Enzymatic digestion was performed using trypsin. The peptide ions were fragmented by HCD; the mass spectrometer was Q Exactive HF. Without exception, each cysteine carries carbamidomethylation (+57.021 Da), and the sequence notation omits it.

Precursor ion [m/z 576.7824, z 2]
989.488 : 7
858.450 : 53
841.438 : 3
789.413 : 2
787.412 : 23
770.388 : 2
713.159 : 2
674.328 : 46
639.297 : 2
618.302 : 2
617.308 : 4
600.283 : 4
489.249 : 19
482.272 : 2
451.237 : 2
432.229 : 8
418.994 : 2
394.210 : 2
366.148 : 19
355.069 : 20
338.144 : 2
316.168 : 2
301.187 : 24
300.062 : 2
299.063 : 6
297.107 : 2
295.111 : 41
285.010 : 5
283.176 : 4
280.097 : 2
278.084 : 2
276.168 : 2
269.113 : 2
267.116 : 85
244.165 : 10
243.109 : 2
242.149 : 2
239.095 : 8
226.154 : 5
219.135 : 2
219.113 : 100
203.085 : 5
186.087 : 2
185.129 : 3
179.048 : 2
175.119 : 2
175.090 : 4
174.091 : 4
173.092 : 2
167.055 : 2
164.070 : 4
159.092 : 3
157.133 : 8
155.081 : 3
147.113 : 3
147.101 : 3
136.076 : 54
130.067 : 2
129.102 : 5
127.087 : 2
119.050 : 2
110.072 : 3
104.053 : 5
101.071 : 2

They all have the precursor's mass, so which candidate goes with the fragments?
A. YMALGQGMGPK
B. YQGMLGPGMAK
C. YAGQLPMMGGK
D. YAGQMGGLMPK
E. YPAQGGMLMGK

A, which is YMALGQGMGPK. Match counts for b and y ions: 13 for A, 2 for B, 2 for C, 3 for D and 2 for E.

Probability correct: 0.99
Peak identities: Imm-Q 101.071, Imm-M 104.053, internal GP-28 127.087, y1-18 129.102, Imm-Y 136.076, y1 147.113, internal GP 155.081, internal AL-28 157.133, internal MA-28 175.090, internal AL 185.129, internal GQ 186.087, internal MA 203.085, y2-18 226.154, internal ALG 242.149, internal GQG 243.109, y2 244.165, a2 267.116, y3-18 283.176, b2 295.111, y3 301.187, internal MAL 316.168, b3 366.148, y8^2+ 394.210, y4 432.229, y5 489.249, y6-17 600.283, y6 617.308, y7 674.328, y8-17 770.388, y8 787.412, y9 858.450, y10 989.488